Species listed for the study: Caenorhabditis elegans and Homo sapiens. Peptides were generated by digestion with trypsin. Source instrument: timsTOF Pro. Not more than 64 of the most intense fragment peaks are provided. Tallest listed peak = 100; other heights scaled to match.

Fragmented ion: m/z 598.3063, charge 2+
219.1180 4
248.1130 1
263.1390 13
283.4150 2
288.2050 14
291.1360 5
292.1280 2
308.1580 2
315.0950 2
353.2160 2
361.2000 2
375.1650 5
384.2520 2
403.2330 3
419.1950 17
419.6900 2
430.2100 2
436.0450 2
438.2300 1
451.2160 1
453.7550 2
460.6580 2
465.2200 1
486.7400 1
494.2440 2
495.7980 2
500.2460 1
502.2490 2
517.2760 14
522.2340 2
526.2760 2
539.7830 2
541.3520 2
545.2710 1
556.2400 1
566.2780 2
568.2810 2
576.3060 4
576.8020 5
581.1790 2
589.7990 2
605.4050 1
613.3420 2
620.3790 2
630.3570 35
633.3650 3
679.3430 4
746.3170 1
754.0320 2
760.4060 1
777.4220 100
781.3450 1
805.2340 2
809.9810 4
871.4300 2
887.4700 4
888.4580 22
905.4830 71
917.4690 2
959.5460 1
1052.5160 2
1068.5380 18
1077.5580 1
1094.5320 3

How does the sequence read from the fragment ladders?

The neutral mass of the precursor (m/z 598.3063, 2+) is 1194.598 Da.

y series, reading in from the C-terminus, initial value water plus a proton (19.018):
y2 288.2050: +269.1872 = a gap (could be L/I + R, in either order)
y3 403.2330: +115.0280 = D
y4 517.2760: +114.0430 = N
y5 630.3570: +113.0810 = L/I
y6 777.4220: +147.0650 = F
y7 905.4830: +128.0610 = Q
y8 1068.5380: +163.0550 = Y
Delta mass, final y ion to intact peptide (MH+): 127.07 = T with the terminal +26.02

The b ions, taken from the N-terminus, build up from a proton (1.007):
b? 291.1360: +290.1287 = an unassigned stretch
b? 419.1950: +128.0590 = Q
b? 679.3430: +260.1480 = a gap (could be F + L/I, in either order)

These steps get as far as [Delta:H(2)C(2)]-TYQFLND[269.1872 Da], leaving the gaps open. L = Leu or Ile.

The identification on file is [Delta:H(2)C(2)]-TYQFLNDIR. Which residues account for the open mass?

269.1872 Da is IR, whose residues add up to 269.185.
The whole peptide comes to 1194.603 Da, against 1194.598 measured.

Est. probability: 0.85
Fragment annotation: {"777.4220": "y6", "905.4830": "y7", "630.3570": "y5", "888.4580": "y7-NH3", "1068.5380": "y8", "419.1950": "b3", "517.2760": "y4", "288.2050": "y2", "263.1390": "a2", "291.1360": "b2", "679.3430": "b5", "887.4700": "y7-H2O", "403.2330": "y3", "613.3420": "y5-NH3", "292.1280": "int(YQ)", "589.7990": "parent-NH3++", "760.4060": "y6-NH3", "500.2460": "y4-NH3"}